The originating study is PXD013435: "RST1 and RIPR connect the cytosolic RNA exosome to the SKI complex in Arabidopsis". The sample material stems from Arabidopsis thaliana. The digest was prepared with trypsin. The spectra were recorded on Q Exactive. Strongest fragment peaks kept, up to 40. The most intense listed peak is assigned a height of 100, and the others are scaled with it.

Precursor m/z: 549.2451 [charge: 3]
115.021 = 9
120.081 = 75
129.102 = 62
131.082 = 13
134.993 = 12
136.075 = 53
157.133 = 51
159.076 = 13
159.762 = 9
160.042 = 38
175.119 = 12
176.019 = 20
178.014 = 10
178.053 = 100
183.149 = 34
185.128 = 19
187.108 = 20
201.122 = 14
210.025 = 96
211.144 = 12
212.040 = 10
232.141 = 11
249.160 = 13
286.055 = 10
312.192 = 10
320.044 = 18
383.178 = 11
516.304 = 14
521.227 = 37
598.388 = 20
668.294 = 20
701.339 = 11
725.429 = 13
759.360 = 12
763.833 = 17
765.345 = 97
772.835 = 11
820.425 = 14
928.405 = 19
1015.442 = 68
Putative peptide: TGSFTHSYPFC(cam)WR (99%)
Modified residues: carbamidomethylation on C11 | Formula: C76H100N20O20S | Intensity explained: 40% | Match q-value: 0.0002
What each peak is: 765.345 is y5, 120.081 is imm. F, 1015.442 is y7, 136.075 is imm. Y, 521.227 is y3, 668.294 is y4, 928.405 is y6, 763.833 is y12-H2O²⁺, 159.076 is b2, 131.082 is a2, 175.119 is y1, 772.835 is y12²⁺, 383.178 is y5²⁺